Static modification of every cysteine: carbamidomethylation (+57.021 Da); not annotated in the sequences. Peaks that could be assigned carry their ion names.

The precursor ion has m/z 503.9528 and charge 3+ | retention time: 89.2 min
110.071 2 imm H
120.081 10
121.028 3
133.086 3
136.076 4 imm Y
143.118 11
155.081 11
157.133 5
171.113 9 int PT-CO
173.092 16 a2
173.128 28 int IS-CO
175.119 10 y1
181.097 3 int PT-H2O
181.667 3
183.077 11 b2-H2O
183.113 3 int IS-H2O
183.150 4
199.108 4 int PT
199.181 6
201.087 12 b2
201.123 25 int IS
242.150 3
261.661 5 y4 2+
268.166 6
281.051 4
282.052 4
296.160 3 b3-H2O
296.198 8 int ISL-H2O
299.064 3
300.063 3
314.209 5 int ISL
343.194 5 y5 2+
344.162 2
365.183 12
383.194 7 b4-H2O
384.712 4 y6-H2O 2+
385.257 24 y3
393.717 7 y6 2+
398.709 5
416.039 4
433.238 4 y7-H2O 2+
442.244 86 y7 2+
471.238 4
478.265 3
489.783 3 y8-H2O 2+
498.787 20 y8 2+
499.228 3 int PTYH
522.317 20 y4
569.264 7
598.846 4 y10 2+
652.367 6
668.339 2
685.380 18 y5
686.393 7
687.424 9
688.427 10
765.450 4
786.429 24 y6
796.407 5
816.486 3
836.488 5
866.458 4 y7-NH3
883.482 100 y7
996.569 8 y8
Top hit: EAISLLPTYHPLR
Reliability: high, 99%
Chemical formula: C70H112N18O19; Calculated mass: 1508.8351 Da; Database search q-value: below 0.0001; Source protein: Uncharacterized protein Rv2067c (Rv2067c, P9WLL9); Protein positions: 192-204; Protein's organism: Mycobacterium tuberculosis; Measured neutral mass: 1508.837 Da; Order taken from the database: E1-A2, S4-L5, P11-L12

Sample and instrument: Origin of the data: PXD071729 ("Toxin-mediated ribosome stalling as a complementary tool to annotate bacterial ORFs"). Organism: Mycobacterium tuberculosis H37Rv. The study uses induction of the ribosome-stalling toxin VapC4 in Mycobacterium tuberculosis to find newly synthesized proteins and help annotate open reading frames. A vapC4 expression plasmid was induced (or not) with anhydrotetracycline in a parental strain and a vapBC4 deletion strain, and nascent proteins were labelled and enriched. Digest: trypsin. These spectra were measured on Orbitrap Eclipse.